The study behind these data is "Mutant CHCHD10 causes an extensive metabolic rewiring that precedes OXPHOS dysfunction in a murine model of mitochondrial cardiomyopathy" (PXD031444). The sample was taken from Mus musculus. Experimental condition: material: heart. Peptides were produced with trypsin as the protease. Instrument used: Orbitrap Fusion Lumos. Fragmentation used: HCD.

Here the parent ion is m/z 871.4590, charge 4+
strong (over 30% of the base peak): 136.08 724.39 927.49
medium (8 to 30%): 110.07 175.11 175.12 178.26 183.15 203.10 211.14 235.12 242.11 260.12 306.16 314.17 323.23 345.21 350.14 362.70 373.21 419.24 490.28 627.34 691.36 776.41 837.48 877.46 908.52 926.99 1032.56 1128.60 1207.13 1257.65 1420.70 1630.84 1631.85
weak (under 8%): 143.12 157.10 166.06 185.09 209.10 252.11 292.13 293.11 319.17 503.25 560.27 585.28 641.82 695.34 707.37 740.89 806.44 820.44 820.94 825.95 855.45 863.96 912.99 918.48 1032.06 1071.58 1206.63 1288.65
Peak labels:
175.12 y1 +R
306.16 y2 +M
419.24 y3 +I
490.28 y4 +A
627.34 y5 +H
314.17 y5(2+)
724.39 y6 +P
362.70 y6(2+)
837.48 y7 +L
908.52 y8 +A
1071.58 y9 +Y
1128.60 y10 +G
1257.65 y11 +E
1420.70 y12 +Y
1630.84 y14 +PI
820.44 b14(2+)
877.46 b15(2+) +N
926.99 b16(2+) +V
1032.06 b18(2+) +PI
1206.63 b21(2+) +YEG
707.37 y6-17
918.48 b16-17(2+)
157.10 internal GV
183.15 internal PI-28
209.10 internal HA
211.14 internal PI
235.12 internal PH
252.11 internal HN
292.13 internal GYA
293.11 internal YE
350.14 internal YEG
503.25 internal PIYE
560.27 internal PIYEG
110.07 H immonium
136.08 Y immonium
820.94 b14(2+)+i
927.49 b16(2+)+i
1032.56 b18(2+)+i
1207.13 b21(2+)+i
1631.85 y14+i
Top candidate: [TMTpro]-TTGIVLD[Dehydrated]SGDGVTHNVPIYEGYALPHAIMR (confidence 15%) or [TMTpro]-TTGIVLDSGD[Dehydrated]GVTHNVPIYEGYALPHAIMR (confidence 15%) or [TMTpro]-T[Dehydrated]TGIVLDSGDGVTHNVPIYEGYALPHAIMR (confidence 15%) or [TMTpro]-TT[Dehydrated]GIVLDSGDGVTHNVPIYEGYALPHAIMR (confidence 15%)